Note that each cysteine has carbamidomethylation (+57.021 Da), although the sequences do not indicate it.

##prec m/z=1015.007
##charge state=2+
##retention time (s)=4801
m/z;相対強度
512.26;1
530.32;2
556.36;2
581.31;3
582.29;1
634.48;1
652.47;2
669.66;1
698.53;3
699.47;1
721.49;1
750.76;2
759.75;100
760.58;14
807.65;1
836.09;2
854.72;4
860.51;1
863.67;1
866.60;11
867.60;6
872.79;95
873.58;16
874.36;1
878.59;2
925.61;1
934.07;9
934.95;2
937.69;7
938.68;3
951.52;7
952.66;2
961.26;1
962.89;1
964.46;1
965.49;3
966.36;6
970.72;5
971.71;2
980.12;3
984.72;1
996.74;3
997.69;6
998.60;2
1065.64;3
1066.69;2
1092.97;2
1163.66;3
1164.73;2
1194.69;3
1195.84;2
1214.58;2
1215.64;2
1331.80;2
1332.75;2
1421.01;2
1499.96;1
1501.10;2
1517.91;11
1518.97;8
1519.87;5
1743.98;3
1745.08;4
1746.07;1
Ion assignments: 581.31 a_5, 698.53 y_6, 699.47 y_6 iso1, 759.75 y_14++, 866.60 y_8, 867.60 y_8 iso1, 872.79 y_16++, 937.69 y_9, 938.68 y_9 iso1, 1065.64 y_10, 1066.69 y_10 iso1, 1163.66 b_10, 1164.73 b_10 iso1, 1194.69 y_11, 1195.84 y_11 iso1, 1331.80 b_12, 1332.75 b_12 iso1, 1517.91 y_14, 1518.97 y_14 iso1, 1743.98 y_16, 1745.08 y_16 iso1
Peptide matches: {"VWPEPPEEKAPAPAPEER": "very high, 99%"}
Elemental formula: C92H137N23O29
Bond coverage: 7 of 17
Taxon: Homo sapiens

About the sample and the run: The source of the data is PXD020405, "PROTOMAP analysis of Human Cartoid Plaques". The analysed material came from Homo sapiens. Experimental condition: material: carotid atherosclerotic plaque tissue; clinical group: carotid atherosclerosis; method: SDS-PAGE in-gel tryptic digest, label-free LC-MS/MS; fraction: gel band 2. Digestion protease: trypsin. The method of fragmentation was CID. The fragment scans are low resolution (about ±0.5 m/z).